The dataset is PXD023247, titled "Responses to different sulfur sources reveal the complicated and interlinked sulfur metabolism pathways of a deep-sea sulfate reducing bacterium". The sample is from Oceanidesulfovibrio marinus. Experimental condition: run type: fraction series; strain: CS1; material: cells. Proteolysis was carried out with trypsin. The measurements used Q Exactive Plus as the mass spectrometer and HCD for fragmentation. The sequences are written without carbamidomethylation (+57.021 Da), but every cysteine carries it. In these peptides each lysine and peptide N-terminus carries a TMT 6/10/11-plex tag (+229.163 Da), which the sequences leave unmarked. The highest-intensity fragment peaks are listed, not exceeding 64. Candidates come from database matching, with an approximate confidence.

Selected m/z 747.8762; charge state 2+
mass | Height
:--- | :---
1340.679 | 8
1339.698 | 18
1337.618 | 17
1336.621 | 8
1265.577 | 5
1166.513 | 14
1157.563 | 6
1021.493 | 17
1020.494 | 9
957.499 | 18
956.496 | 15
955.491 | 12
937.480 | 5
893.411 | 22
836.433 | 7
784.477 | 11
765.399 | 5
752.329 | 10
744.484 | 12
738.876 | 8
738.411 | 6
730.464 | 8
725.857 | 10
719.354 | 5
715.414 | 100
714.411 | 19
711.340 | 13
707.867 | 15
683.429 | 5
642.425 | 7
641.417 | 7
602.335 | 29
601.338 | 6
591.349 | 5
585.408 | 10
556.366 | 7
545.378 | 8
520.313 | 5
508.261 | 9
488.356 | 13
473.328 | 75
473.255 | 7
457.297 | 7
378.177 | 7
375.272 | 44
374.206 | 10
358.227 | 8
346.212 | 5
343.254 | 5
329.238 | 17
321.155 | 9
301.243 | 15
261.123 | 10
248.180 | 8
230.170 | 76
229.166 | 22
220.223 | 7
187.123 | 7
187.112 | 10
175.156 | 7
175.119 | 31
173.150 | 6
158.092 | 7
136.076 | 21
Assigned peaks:
mz,ion
175.119,y1
893.411,y7
1166.513,y10
329.238,b1
602.335,b4
765.399,b5
836.433,b6
937.480,b7
1157.563,b9
158.092,y1-NH3
321.155,y2-NH3
378.177,y3-NH3
301.243,a1
738.876,precursor-H2O++
136.076,Imm-Y
230.170,whole tag
Likeliest peptide: VGTDYATYGYR - 99%
Calculated mass: 1493.7353 Da
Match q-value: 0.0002
Taxon: Oceanidesulfovibrio marinus
Order not fixed by the main ion series: G2-D4, Y8-G9